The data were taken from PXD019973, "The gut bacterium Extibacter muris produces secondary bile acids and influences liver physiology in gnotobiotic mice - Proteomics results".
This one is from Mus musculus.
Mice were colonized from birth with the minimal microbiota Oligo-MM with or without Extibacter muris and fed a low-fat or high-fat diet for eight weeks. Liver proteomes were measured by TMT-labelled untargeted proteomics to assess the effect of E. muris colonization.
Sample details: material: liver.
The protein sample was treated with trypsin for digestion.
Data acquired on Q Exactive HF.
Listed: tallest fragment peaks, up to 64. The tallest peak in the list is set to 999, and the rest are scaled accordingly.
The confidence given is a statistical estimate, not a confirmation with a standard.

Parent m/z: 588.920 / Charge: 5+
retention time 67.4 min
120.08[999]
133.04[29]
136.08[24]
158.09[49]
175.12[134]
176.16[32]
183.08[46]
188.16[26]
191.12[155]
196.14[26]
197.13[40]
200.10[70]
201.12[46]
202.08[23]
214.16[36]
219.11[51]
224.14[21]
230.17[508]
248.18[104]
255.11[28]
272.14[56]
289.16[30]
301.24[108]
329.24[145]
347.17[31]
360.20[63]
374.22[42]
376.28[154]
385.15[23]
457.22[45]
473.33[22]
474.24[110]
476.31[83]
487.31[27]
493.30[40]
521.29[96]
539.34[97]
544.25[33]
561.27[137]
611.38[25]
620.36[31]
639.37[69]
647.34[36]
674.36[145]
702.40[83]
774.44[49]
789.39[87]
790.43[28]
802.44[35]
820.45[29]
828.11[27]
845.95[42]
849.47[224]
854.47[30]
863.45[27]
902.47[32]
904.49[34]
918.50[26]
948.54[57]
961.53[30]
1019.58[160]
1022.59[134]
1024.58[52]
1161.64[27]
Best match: FAQLC[Carbamidomethyl]EK[TMT6plex]HGILRENIIDLSNANR (confident)
Chemical formula: C124[13C]4H211N38[15N]O38S; Cleavages seen: 12 of 22; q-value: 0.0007; Order taken from the database: F1-A2, L4-C5, E6-H8, G9-I15
Fragment ions:
120.08[999] (imm F)
133.04[29] (imm C(cam))
136.08[24] (unassigned)
158.09[49] (y1-NH3+)
175.12[134] (y1+)
176.16[32] (unassigned)
183.08[46] (unassigned)
188.16[26] (unassigned)
191.12[155] (a2+)
196.14[26] (unassigned)
197.13[40] (unassigned)
200.10[70] (int(AQ))
201.12[46] (int(LS))
202.08[23] (int(SN))
214.16[36] (unassigned)
219.11[51] (b2+)
224.14[21] (unassigned)
230.17[508] (intact tag)
248.18[104] (unassigned)
255.11[28] (unassigned)
272.14[56] (y2-NH3+)
289.16[30] (y2+)
301.24[108] (unassigned)
329.24[145] (unassigned)
347.17[31] (b3+)
360.20[63] (y3+)
374.22[42] (unassigned)
376.28[154] (unassigned)
385.15[23] (unassigned)
457.22[45] (y4-NH3+)
473.33[22] (unassigned)
474.24[110] (y4+)
476.31[83] (unassigned)
487.31[27] (int(EK[TMT6plex]))
493.30[40] (unassigned)
521.29[96] (unassigned)
539.34[97] (unassigned)
544.25[33] (y5-NH3+)
561.27[137] (y5+)
611.38[25] (unassigned)
620.36[31] (unassigned)
639.37[69] (unassigned)
647.34[36] (int(C[Carbamidomethyl]EK[TMT6plex]))
674.36[145] (y6+)
702.40[83] (unassigned)
774.44[49] (y18+++)
789.39[87] (y7+)
790.43[28] (unassigned)
802.44[35] (unassigned)
820.45[29] (unassigned)
828.11[27] (unassigned)
845.95[42] (unassigned)
849.47[224] (y15++)
854.47[30] (unassigned)
863.45[27] (unassigned)
902.47[32] (y8+)
904.49[34] (unassigned)
918.50[26] (unassigned)
948.54[57] (unassigned)
961.53[30] (unassigned)
1019.58[160] (unassigned)
1022.59[134] (unassigned)
1024.58[52] (unassigned)
1161.64[27] (unassigned)